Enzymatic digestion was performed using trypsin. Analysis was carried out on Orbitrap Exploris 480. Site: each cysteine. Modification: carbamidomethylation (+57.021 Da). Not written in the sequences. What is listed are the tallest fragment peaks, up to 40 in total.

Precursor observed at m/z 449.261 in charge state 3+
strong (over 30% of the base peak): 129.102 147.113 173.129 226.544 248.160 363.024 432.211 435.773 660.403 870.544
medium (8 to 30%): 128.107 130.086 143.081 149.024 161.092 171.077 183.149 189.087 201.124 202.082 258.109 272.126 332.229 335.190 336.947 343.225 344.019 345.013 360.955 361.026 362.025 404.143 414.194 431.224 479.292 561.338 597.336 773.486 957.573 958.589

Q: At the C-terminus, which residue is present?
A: K, that is, lysine.

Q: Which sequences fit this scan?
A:
* VTSTSPLVTQGKK, probability 0.99

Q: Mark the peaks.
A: y1 (147.11), y3 (332.23), y5 (561.34), y6 (660.40), y7 (773.49), y8 (870.54), y8^2+ (435.77), y9 (957.57), y9^2+ (479.29), b2 (201.12), y1-18 (129.10), y1-17 (130.09), a2 (173.13)

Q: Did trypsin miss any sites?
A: Cleavage was missed after K12, for a total of 1.

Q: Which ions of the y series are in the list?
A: y1, y3, y5, y6, y7, y8 and y9.